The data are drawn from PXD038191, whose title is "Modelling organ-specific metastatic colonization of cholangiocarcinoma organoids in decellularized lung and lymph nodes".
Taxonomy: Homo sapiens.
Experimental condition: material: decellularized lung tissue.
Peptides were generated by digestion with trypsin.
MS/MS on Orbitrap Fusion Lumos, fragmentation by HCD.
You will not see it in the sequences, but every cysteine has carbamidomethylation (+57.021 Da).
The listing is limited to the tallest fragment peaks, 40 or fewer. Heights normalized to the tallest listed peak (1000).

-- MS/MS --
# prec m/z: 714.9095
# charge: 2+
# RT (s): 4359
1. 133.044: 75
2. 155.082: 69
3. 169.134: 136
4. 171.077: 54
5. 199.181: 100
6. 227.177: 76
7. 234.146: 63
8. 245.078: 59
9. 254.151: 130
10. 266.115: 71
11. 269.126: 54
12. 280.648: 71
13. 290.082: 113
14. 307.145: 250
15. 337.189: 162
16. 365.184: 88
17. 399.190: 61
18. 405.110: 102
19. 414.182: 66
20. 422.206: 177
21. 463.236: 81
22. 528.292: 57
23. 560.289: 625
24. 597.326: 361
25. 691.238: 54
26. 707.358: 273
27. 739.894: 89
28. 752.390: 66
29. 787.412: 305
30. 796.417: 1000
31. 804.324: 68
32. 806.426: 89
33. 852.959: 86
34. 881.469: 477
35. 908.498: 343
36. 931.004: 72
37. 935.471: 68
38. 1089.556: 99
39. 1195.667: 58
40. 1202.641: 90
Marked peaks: no ion series assigned
What it could be: unidentified